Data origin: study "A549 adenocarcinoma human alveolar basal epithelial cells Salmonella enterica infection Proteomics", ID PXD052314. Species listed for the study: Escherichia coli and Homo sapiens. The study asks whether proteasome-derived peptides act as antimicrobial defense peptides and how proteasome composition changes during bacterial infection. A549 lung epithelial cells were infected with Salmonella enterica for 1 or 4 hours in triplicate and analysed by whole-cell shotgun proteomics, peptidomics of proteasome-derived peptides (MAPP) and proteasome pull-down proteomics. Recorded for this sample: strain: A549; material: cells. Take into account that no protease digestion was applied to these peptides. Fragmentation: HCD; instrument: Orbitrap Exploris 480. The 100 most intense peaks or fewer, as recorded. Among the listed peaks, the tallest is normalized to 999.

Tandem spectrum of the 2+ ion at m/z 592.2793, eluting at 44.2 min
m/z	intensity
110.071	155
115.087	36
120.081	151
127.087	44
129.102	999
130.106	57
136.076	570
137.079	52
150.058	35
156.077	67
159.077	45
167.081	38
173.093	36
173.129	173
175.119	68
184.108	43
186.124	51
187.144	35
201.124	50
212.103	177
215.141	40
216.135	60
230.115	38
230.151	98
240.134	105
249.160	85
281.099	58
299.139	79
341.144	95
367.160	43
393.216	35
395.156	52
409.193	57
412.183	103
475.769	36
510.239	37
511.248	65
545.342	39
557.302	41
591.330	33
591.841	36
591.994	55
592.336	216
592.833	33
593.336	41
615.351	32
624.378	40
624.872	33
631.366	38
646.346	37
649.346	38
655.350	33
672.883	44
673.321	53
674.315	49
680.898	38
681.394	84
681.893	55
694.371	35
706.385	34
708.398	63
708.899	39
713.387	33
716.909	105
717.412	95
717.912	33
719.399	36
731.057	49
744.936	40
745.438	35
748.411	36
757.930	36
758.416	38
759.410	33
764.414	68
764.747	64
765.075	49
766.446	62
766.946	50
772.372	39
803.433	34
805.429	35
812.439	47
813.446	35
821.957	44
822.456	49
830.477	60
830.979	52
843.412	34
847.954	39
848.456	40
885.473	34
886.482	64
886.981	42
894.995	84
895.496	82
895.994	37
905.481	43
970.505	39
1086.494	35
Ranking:
1. PNEAVYTKMM - 99%
Elemental formula: C51H82N12O16S2
Monoisotopic mass: 1182.5413 Da
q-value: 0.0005
Protein's organism: Homo sapiens
Residues whose order the peaks leave open: none
Peak identities: y1 (150.058) | y2 (281.099) | y3 (409.193) | y4 (510.239) | y6 (772.372) | y7 (843.412) | y9 (1086.494) | b2 (212.103) | b3 (341.144) | b4 (412.183) | b5 (511.248) | b6 (674.315) | b4-NH3 (395.156) | a2 (184.108) | int. YTK (393.216) | immonium Y (136.076) | immonium Y M+1 (137.079)